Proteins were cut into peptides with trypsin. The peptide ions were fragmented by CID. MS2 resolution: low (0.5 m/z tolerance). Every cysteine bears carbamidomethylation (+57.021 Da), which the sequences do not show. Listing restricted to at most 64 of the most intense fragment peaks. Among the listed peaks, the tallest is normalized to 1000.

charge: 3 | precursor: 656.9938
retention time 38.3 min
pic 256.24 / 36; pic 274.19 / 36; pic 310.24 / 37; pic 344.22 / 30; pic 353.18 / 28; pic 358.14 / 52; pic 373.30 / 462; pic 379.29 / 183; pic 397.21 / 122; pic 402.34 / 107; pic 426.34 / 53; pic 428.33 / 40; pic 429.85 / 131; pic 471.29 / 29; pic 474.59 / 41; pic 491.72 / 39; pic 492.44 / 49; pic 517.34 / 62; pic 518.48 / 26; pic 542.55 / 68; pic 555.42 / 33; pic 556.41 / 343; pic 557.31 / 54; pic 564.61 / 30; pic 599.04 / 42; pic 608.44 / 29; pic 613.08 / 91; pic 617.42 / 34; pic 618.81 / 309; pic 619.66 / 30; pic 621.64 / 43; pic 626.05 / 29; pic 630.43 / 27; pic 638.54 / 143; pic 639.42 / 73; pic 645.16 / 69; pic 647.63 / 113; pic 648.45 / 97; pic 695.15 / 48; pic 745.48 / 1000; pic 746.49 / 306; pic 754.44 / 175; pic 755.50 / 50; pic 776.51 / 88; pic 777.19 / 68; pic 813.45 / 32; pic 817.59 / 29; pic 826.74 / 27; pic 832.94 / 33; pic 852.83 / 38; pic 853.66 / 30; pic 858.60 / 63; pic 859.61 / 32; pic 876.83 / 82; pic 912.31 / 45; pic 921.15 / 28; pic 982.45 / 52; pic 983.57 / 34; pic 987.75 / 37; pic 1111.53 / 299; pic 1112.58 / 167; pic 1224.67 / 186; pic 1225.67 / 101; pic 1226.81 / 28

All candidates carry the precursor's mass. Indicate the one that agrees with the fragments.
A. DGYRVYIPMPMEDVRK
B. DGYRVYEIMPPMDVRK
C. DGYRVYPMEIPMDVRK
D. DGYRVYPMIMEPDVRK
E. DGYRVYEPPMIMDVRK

C, sequence DGYRVYPMEIPMDVRK. Matches among the b and y ions: 8 for A, 13 for B, 20 for C, 12 for D and 8 for E.

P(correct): 99%
Assigned peaks: 373.30 y6²⁺ | 402.34 y3 | 426.34 b7²⁺ | 429.85 y7²⁺ | 491.72 b8²⁺ | 517.34 y4 | 518.48 y4 M+1 | 556.41 b9²⁺ | 613.08 b10²⁺ | 618.81 y15³⁺ | 630.43 y5-H2O | 648.45 y5 | 745.48 y6 | 746.49 y6 M+1 | 754.44 b6 | 755.50 b6 M+1 | 817.59 y13²⁺ | 858.60 y7 | 859.61 y7 M+1 | 982.45 b8 | 983.57 b8 M+1 | 987.75 y8 | 1111.53 b9 | 1112.58 b9 M+1 | 1224.67 b10 | 1225.67 b10 M+1